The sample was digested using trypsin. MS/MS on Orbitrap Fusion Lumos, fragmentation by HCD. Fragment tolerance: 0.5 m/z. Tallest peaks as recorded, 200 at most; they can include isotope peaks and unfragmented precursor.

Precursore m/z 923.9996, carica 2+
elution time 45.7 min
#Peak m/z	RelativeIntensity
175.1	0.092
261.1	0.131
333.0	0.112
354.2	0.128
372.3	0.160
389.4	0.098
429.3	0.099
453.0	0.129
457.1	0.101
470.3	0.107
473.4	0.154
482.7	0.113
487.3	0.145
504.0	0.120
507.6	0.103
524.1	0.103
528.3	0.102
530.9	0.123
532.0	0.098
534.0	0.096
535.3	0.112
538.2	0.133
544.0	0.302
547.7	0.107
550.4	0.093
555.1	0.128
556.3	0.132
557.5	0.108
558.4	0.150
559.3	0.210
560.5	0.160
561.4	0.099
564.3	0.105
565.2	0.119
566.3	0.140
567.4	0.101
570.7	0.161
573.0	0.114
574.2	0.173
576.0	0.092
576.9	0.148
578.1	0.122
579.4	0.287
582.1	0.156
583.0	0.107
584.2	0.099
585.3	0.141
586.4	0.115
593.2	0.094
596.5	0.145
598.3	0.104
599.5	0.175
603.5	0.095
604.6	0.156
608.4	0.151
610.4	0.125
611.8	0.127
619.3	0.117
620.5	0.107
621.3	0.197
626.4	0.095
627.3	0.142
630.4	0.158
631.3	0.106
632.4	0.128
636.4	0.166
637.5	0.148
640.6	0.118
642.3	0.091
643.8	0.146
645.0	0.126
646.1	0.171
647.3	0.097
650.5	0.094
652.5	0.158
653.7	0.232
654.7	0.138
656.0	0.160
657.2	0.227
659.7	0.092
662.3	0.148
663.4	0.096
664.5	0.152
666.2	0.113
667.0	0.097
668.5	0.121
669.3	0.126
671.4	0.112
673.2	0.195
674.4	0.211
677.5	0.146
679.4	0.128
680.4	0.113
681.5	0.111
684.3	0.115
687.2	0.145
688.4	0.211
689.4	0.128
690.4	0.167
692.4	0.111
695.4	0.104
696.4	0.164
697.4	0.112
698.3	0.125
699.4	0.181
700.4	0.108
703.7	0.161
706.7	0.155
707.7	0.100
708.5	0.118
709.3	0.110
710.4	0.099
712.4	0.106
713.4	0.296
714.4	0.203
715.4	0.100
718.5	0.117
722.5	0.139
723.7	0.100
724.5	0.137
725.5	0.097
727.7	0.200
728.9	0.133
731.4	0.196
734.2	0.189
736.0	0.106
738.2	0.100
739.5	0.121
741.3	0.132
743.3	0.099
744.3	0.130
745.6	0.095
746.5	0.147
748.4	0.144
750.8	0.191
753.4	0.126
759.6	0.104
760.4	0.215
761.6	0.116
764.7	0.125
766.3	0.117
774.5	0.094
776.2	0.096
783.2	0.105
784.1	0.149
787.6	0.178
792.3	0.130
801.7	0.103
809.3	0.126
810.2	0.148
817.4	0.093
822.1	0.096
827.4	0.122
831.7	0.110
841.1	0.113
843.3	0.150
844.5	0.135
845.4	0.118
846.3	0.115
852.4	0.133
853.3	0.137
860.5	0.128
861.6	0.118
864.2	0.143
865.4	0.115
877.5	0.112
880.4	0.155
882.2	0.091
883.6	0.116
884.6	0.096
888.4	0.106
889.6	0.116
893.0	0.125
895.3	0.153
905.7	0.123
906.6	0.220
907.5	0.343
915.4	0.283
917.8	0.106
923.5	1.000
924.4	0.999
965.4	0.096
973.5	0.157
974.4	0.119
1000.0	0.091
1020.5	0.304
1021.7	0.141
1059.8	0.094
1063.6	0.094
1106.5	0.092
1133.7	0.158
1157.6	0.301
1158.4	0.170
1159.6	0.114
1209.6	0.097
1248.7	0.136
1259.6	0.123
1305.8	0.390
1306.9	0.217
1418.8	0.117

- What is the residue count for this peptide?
  A total of 17 residues.

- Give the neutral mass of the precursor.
  A neutral mass of 1845.985 Da follows from (m/z − 1.00728) × 2.

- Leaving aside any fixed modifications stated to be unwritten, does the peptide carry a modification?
  No, nothing to report.

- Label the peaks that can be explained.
  1305.8 y12
907.5 y8
1020.5 y9
1306.9 y12+i
760.4 y7
1133.7 y10
1021.7 y9+i
1248.7 y11
827.4 b8
1418.8 y13
429.3 b4
774.5 y14(2+)
175.1 y1

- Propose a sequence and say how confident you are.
  VAEELGDLLFSVVNVSR
Confidence: 99%
Runners-up: none found

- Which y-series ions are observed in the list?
  y1, y7, y8, y9, y10, y11, y12, y13 and y14.

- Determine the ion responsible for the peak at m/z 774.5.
  The peak at m/z 774.5 is y14(2+): the last 14 residues (ELGDLLFSVVNVSR), charge 2+.

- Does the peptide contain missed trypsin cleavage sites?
  There are none.